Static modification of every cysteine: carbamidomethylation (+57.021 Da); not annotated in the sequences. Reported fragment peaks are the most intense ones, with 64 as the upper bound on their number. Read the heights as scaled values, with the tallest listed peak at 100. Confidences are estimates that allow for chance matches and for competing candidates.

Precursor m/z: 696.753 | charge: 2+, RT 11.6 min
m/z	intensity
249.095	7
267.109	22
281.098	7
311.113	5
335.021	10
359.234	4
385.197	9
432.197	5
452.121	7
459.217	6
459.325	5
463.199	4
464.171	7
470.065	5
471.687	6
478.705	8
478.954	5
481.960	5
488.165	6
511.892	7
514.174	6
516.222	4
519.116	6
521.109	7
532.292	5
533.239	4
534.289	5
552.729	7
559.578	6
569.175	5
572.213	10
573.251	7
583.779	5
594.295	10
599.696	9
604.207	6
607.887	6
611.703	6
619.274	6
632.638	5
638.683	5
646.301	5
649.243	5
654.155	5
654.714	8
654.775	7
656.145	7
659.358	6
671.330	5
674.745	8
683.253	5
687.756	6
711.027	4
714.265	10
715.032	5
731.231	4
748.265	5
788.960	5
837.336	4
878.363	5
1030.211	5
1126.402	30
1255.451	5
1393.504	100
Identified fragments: 249.095 b(2)-H2O, 267.109 b(2), 432.197 y(3), 514.174 b(4), 516.222 y(4)-NH3, 687.756 p-H2O 2+, 1126.402 y(9), 1255.451 y(10)
Ranking:
* HESCGQ(deam)CTPCR (low, 50%)

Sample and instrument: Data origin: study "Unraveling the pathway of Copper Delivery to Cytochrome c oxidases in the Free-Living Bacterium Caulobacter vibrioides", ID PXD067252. Biological source: Caulobacter vibrioides NA1000. Recorded for this sample: strain: NA1000; material: whole cells. Peptides were produced with trypsin as the protease. Mass spectrometer used: timsTOF Pro.